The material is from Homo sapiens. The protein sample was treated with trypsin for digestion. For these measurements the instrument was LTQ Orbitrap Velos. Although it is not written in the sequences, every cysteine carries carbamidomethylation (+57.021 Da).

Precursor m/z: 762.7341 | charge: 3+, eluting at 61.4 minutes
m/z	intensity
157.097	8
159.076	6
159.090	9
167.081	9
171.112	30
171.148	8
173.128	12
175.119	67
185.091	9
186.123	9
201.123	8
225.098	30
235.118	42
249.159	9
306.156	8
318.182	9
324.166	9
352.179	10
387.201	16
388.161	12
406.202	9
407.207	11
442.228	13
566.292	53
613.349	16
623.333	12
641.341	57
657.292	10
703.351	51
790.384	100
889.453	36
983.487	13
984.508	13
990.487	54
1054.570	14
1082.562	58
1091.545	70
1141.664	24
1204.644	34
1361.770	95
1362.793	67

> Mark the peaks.
175.119 y1+
566.292 y4+
703.351 y5+
352.179 y5++
790.384 y6+
889.453 y7+
1091.545 y9+
1204.644 y10+
171.112 b2+
318.182 b3+
641.341 b6+
983.487 b10+
1082.562 b11+
387.201 b4-H2O+
623.333 b6-H2O+
613.349 a6+
1054.570 a11+
157.097 internal GV
159.076 internal TG
167.081 internal PS-H2O
173.128 internal TV-CO
185.091 internal PS
201.123 internal TV
225.098 internal SH
235.118 internal HP
306.156 internal SVH-H2O
324.166 internal SVH
388.161 internal SHY
442.228 internal PSTGV

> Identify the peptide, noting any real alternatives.
- GLFSVHPSTGVITTVSHYLDR (firm, 99%)